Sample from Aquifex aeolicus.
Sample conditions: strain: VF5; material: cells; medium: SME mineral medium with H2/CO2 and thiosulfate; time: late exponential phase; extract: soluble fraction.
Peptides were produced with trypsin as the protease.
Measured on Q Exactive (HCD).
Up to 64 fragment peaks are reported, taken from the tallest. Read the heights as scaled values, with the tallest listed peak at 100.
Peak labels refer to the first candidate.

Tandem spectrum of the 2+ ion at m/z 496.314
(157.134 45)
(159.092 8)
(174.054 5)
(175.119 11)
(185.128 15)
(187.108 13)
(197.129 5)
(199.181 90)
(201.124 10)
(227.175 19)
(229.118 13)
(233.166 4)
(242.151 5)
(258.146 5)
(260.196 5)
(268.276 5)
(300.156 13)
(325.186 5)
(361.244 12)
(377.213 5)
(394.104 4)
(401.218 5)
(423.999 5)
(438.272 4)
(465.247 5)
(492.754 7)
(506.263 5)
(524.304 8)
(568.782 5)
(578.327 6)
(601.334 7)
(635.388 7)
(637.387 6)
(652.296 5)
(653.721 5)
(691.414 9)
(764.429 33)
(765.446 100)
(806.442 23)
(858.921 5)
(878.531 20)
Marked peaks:
- y2, 260.20
- y3, 361.24
- y4, 524.30
- y5, 637.39
- y7, 765.45
- y8, 878.53
- b2, 227.18
- a2, 199.18
- int(AL-CO), 157.13
- int(AL), 185.13
- int(LGA), 242.15
Top hit: LLGALYTLK 99%
Modified residues: none; Monoisotopic mass: 990.6114 Da; Bonds covered: 6 of 8; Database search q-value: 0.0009; Taxon: Aquifex aeolicus; Precursor neutral mass: 990.613 Da; Residues whose order the peaks leave open: G3-A4, L8-K9